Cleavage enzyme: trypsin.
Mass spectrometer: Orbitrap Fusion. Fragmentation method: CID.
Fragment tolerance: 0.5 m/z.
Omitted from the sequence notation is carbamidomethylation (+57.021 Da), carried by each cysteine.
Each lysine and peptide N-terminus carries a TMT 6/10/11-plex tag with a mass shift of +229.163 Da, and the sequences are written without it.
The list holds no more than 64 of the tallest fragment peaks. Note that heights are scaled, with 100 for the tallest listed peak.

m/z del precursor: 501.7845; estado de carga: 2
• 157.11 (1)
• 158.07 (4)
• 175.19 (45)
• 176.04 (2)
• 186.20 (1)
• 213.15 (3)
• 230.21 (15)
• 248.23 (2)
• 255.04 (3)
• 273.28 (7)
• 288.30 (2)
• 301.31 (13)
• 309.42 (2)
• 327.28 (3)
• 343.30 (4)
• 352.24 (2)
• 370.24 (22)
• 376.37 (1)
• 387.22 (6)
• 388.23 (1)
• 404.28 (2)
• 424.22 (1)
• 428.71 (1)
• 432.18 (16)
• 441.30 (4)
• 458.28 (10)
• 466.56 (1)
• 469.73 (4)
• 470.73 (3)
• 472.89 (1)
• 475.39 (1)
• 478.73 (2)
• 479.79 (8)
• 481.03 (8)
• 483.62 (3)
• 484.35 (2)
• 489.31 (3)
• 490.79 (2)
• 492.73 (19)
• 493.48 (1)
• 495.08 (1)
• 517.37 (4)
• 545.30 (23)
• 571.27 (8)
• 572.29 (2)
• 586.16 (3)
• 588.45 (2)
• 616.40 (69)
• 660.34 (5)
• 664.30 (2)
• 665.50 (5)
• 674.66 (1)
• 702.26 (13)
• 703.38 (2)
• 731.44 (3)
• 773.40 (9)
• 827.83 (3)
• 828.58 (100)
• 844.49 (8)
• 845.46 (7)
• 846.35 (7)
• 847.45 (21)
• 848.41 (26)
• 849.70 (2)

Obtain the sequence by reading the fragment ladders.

With a charge of 2+, the precursor at m/z 501.7845 amounts to 1001.554 Da as a neutral molecule.

The y-ion series, read from the C-terminus, with a start of 19.018 (water plus a proton):
y1 175.19: +156.17 = R
y3 387.22: +212.03 = a gap that may be D + P, or L/I + V (this step gives no order)
y4 458.28: +71.06 = A
y5 571.27: +112.99 = L/I
y6 702.26: +130.99 = M
Beyond the last y ion, up to the whole peptide (MH+): 300.30 = A with the terminal +229.16

b ladder, read from the N-terminal end, beginning with a proton (1.007):
b1 301.31: +300.30 = A with the terminal +229.16
b2 432.18: +130.87 = M
b3 545.30: +113.12 = L/I
b4 616.40: +71.10 = A
b6 828.58: +212.18 = a gap that may be D + P, or L/I + V (this step gives no order)
MH+ minus water minus the last b ion: 155.97 = R

Result: AMLA{212.18}R, incomplete where a mass is shown. L is written for L/I.

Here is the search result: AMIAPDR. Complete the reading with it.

212.18 = PD (calculated 212.080)
Whole peptide: calculated 1001.553 Da, measured 1001.554.

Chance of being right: 99%
Fragment assignments:
- 175.19: y1
- 387.22: y3
- 458.28: y4
- 571.27: y5
- 702.26: y6
- 301.31: b1
- 432.18: b2
- 545.30: b3
- 616.40: b4
- 828.58: b6
- 158.07: y1-NH3
- 370.24: y3-NH3
- 441.30: y4-NH3
- 517.37: a3
- 588.45: a4
- 492.73: parent-H2O++
- 388.23: y3 M+1
- 572.29: y5 M+1
- 703.38: y6 M+1